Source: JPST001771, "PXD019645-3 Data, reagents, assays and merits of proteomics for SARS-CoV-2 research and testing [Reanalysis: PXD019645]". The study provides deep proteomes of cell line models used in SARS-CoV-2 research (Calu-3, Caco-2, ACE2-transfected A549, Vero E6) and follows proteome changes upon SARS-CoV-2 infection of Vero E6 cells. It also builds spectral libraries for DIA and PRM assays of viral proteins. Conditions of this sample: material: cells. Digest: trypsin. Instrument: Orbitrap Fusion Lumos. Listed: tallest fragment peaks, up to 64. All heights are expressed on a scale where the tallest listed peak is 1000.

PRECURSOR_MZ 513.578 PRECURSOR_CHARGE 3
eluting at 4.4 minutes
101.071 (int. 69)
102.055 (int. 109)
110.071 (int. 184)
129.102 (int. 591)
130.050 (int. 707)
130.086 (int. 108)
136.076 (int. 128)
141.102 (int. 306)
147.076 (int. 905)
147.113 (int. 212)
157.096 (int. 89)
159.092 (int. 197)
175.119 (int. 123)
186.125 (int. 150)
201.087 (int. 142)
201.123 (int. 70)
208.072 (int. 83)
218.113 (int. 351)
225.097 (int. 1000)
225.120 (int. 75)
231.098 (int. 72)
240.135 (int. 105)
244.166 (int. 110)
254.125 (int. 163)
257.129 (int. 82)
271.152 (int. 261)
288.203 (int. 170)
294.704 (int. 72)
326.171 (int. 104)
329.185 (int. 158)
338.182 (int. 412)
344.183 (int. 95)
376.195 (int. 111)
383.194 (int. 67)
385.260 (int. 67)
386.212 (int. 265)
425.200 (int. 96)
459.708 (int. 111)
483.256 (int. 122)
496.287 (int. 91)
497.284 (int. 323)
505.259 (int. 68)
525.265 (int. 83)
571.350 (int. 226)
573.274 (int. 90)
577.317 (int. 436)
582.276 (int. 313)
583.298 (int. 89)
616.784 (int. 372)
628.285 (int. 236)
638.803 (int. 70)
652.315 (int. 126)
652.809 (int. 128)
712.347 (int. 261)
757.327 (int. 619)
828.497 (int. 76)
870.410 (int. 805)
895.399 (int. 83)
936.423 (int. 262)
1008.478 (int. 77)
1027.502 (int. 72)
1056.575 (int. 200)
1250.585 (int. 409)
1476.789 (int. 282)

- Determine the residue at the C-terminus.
  Q (glutamine).

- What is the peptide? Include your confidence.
    SHISTDAHSLNSAAQ 99%

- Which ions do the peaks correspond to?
  101.071 Q immonium
110.071 H immonium
130.050 y(1)-NH3
147.076 y(1)
201.087 y(2)-NH3
218.113 y(2)
225.097 b(2)
338.182 b(3)
425.200 b(8)^2+
459.708 b(9)-H2O^2+
573.274 b(11)-H2O^2+
582.276 b(11)^2+
616.784 b(12)-H2O^2+
936.423 b(9)
1250.585 b(12)